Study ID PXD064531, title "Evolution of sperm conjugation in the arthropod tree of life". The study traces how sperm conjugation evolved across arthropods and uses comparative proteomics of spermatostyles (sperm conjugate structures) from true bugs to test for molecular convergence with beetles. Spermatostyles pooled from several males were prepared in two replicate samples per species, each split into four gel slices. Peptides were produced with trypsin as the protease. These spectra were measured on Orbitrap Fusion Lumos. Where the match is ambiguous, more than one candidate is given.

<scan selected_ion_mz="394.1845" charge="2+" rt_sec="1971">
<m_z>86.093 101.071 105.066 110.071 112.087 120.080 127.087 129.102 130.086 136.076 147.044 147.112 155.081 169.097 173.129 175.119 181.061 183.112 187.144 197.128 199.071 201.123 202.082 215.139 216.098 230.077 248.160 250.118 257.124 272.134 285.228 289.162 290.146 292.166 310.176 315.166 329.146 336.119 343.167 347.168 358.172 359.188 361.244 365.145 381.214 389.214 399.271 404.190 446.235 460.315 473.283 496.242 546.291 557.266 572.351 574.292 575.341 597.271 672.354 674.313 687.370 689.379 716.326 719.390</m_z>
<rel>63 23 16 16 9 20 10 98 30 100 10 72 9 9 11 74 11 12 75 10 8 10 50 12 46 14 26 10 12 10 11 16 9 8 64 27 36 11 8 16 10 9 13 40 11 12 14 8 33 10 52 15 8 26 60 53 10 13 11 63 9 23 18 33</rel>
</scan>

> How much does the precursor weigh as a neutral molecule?
Applying (m/z − 1.00728) × 2 yields 786.354 Da.

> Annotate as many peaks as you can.
101.071	a2
129.102	y1-H2O
130.086	y1-NH3
136.076	imm(Y)
147.112	y1
292.166	y2-H2O
310.176	y2
336.119	internal-GYD
381.214	y3
496.242	y4
716.326	y6

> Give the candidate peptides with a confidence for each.
  AGYDAYK [98%]